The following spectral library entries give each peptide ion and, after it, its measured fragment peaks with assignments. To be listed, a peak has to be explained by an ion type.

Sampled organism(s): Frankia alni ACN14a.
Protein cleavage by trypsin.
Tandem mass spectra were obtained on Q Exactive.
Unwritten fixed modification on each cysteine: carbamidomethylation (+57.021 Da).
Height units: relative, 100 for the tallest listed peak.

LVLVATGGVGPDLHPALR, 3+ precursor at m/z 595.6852
143.118 5 int. VA-CO
145.097 4 int. AT-CO
171.113 7 int. VA
173.092 5 int. AT
175.119 14 y1
185.165 89 a2
213.160 100 b2
214.118 4 int. GGV
216.098 9 int. TGG
270.110 6 int. GPD
284.197 12 int. LVA
287.134 8 int. ATGG
312.228 4 int. VLV
326.244 31 b3
353.720 4 y6^2+
383.265 4 int. VLVA
425.311 4 b4
456.293 68 y4
459.762 14 y8^2+
488.273 41 y9^2+
537.808 6 y10^2+
566.321 7 y11^2+
593.354 25 y5
645.355 10 y13^2+
680.871 12 y14^2+
706.438 18 y6
821.466 6 y7
918.516 29 y8
975.539 62 y9
1074.614 5 y10
1131.635 5 y11
1188.645 9 y12
1360.724 3 y14
Estimated probability: 99%

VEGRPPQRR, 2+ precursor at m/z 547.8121
112.087 12 R-NH3 immonium
157.108 10 y1-H2O
175.119 100 y1
201.125 3 a2
214.130 5 int. GR
425.245 5 y7-NH3^2+
433.758 38 y7^2+
442.240 17 b4
460.757 3 b8^2+
538.810 49 p-H2O^2+
653.387 13 y5
920.509 31 b8
Estimated probability: 95%

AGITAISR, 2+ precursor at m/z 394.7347
74.061 6 T immonium
86.097 100 L/I immonium
101.072 3 a2
112.087 2 R-NH3 immonium
129.066 4 b2
143.118 7 int. GI-CO
158.092 4 y1-NH3
171.113 3 int. GI
173.093 3 int. TA
175.119 20 y1
187.145 3 int. IT-CO
197.129 5 int. IT-H2O
215.140 5 int. IT
242.151 3 b3
245.125 4 y2-NH3
262.152 4 y2
272.163 2 int. GIT
343.201 2 b4
350.213 3 y7-H2O^2+
375.235 9 y3
446.273 17 y4
547.320 37 y5
Estimated probability: 99%